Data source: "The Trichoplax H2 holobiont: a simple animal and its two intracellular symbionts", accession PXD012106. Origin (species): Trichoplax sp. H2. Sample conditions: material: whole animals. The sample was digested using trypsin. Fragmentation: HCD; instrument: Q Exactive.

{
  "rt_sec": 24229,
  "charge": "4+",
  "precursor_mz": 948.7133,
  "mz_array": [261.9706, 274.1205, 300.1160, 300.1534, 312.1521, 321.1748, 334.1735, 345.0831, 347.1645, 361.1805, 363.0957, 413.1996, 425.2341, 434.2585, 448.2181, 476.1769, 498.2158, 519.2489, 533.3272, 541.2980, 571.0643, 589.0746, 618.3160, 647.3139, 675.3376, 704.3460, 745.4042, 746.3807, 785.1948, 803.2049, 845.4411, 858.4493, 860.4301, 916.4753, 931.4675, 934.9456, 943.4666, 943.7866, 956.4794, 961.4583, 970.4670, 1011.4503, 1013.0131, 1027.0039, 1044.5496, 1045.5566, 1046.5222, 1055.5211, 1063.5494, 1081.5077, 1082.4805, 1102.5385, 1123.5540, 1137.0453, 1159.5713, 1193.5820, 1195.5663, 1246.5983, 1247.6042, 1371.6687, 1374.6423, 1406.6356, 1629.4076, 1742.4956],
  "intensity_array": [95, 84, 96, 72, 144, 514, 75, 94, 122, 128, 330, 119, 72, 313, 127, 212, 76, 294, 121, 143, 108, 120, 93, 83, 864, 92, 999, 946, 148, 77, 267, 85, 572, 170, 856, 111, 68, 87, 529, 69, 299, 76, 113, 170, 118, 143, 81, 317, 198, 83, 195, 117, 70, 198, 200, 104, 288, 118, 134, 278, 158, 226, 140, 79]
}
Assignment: NVTNQHSTEALKESSLEAIGYIC[+57.0215]SDIADPDVISSK
Probability: 99%
Calculated mass: 3790.8207 Da; Explained intensity: 56%; Bonds covered: 18 of 34; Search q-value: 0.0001; Neutral mass: 3790.824 Da; Stretches of unproven order: N1-E9, K12-E17, P29-D30, S33-K35
Ions assigned: [(274.1205, "internal IC[+57.0215]"), (300.1534, "internal DIA"), (312.1521, "internal PDV"), (321.1748, "y3"), (334.1735, "internal IGY"), (345.0831, "internal C[+57.0215]SD-H2O"), (363.0957, "internal C[+57.0215]SD"), (425.2341, "internal PDVI"), (434.2585, "y4"), (476.1769, "internal IC[+57.0215]SD"), (533.3272, "y5"), (647.3139, "b18+++"), (745.4042, "y7"), (860.4301, "y8"), (931.4675, "y9"), (934.9456, "b17++"), (961.4583, "b18-H2O++"), (970.4670, "b18++"), (1011.4503, "b9"), (1027.0039, "b19++"), (1044.5496, "y10"), (1045.5566, "y10 13C"), (1046.5222, "b20-H2O++"), (1055.5211, "b20++"), (1082.4805, "b10"), (1137.0453, "b21++"), (1159.5713, "y11"), (1193.5820, "b22++"), (1195.5663, "b11"), (1246.5983, "y12"), (1247.6042, "y12 13C"), (1374.6423, "b25++"), (1406.6356, "y13")]